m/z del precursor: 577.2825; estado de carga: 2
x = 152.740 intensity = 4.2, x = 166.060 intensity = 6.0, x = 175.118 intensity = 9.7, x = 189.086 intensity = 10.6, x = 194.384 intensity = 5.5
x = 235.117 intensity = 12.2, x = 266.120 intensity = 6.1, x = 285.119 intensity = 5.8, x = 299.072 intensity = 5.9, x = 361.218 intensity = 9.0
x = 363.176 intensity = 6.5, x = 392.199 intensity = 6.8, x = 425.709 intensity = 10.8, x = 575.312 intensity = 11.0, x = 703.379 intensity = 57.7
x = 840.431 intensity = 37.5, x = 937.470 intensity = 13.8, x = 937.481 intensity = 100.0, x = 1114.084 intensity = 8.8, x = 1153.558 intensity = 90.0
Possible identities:
- SEPHQVDVSR	near certain, 99%
Modified residues: none
Elemental formula: C47H76N16O18
Monoisotopic mass: 1152.5523 Da
Bond coverage: 6 of 9
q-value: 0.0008
Source protein: TAF5-like RNA polymerase II p300/CBP-associated factor-associated factor 65 kDa subunit 5L (TAF5L, O75529)
Taxon: Homo sapiens
Measured neutral mass: 1152.550 Da
Order not shown by the fragments: S1-E2, V6-D7, V8-S9
Assignments:
175.12	y1
189.09	a2
235.12	int PH
361.22	y3
363.18	int PHQ
575.31	y5
703.38	y6
840.43	y7
937.48	y8
1153.56	p

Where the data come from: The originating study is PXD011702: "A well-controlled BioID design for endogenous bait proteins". The sample material stems from Homo sapiens. Experimental condition: strain: HCT116; material: cells; treatment: doxorubicin and biotin; dose: doxorubicin 1 µM; biotin 50 µM; time: 24 h; medium: McCoy's 5A with dialyzed FBS; extract: streptavidin enrichment of biotinylated proteins. Proteolysis was carried out with trypsin. Acquisition was done on Q Exactive. These are deconvoluted peaks, so an ion of higher charge, the precursor included, can appear at its 1+ m/z.